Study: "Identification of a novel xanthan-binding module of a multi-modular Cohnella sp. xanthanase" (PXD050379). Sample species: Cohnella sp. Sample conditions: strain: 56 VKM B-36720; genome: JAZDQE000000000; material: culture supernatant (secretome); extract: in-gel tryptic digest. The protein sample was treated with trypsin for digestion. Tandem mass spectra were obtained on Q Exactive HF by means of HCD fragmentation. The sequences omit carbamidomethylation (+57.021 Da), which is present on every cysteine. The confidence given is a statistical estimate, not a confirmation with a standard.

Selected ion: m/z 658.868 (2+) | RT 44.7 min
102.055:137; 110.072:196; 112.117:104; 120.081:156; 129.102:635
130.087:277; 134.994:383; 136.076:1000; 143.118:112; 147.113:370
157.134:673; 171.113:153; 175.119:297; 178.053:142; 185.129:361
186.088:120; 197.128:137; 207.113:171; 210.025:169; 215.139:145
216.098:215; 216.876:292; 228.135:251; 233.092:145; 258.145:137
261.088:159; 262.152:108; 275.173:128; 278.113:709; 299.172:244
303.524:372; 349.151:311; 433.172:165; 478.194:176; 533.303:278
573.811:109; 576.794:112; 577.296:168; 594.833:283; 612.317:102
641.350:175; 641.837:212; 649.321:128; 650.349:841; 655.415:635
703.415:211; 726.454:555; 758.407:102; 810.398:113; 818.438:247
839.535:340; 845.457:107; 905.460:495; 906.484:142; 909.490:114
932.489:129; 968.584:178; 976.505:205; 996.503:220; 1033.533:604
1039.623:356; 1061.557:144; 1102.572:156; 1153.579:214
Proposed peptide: YNAEIAPALVQK (very strong)
Matched intensity: 43%
Bonds covered: 7 of 11
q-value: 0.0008
Protein match: Large ribosomal subunit protein uL5 (rplE, A0ABT6T991)
Position in protein: 9-20
Residues the ladder does not order: Y1-N2, P7-V10
Peaks accounted for:
102.055:137 "E immonium"; 110.072:196 "n/a"; 112.117:104 "n/a"; 120.081:156 "n/a"; 129.102:635 "y1-H2O+"
130.087:277 "y1-NH3+"; 134.994:383 "n/a"; 136.076:1000 "Y immonium"; 143.118:112 "n/a"; 147.113:370 "y1+"
157.134:673 "n/a"; 171.113:153 "n/a"; 175.119:297 "n/a"; 178.053:142 "n/a"; 185.129:361 "n/a"
186.088:120 "n/a"; 197.128:137 "n/a"; 207.113:171 "n/a"; 210.025:169 "n/a"; 215.139:145 "n/a"
216.098:215 "n/a"; 216.876:292 "n/a"; 228.135:251 "n/a"; 233.092:145 "n/a"; 258.145:137 "y2-NH3+"
261.088:159 "b2-NH3+"; 262.152:108 "n/a"; 275.173:128 "y2+"; 278.113:709 "b2+"; 299.172:244 "n/a"
303.524:372 "n/a"; 349.151:311 "b3+"; 433.172:165 "n/a"; 478.194:176 "b4+"; 533.303:278 "n/a"
573.811:109 "n/a"; 576.794:112 "n/a"; 577.296:168 "n/a"; 594.833:283 "n/a"; 612.317:102 "n/a"
641.350:175 "n/a"; 641.837:212 "n/a"; 649.321:128 "n/a"; 650.349:841 "precursor-NH3++"; 655.415:635 "y6+"
703.415:211 "n/a"; 726.454:555 "y7+"; 758.407:102 "n/a"; 810.398:113 "n/a"; 818.438:247 "n/a"
839.535:340 "y8+"; 845.457:107 "n/a"; 905.460:495 "n/a"; 906.484:142 "n/a"; 909.490:114 "n/a"
932.489:129 "n/a"; 968.584:178 "y9+"; 976.505:205 "n/a"; 996.503:220 "n/a"; 1033.533:604 "n/a"
1039.623:356 "y10+"; 1061.557:144 "n/a"; 1102.572:156 "n/a"; 1153.579:214 "b11-NH3+"